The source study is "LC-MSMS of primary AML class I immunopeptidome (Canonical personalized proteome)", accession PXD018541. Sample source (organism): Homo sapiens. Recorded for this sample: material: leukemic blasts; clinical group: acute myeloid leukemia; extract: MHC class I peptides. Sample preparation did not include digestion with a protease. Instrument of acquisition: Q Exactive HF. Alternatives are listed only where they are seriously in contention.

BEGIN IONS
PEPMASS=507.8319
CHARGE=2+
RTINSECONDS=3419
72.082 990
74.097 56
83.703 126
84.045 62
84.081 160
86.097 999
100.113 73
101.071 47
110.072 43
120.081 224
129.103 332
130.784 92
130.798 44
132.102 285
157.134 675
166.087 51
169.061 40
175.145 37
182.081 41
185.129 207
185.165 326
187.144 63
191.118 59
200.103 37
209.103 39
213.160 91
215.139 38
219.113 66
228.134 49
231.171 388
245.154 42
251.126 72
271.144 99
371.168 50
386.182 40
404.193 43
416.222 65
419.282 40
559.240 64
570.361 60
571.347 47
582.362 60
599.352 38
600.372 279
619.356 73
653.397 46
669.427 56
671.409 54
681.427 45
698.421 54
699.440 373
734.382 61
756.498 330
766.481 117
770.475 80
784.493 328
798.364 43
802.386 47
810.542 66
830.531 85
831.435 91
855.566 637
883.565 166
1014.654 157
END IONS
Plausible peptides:
* ALKKETIVL 0.99
Mods: none | Molecular formula: C47H87N11O13 | Calculated monoisotopic mass: 1013.6485 Da | Stretches of unproven order: A1-L2, K3-E5
Fragment annotation: 72.082 is imm. V, 84.045 is imm. E-H2O, 84.081 is imm. K-NH3, 86.097 is imm. L/I, 132.102 is y1, 157.134 is a2, 185.129 is b2, 187.144 is internal TI-CO, 213.160 is y2-H2O, 215.139 is internal TI, 231.171 is y2, 570.361 is b5, 653.397 is b6-H2O, 671.409 is b6, 756.498 is a7, 766.481 is b7-H2O, 784.493 is b7, 830.531 is y7, 855.566 is a8, 883.565 is b8, 1014.654 is p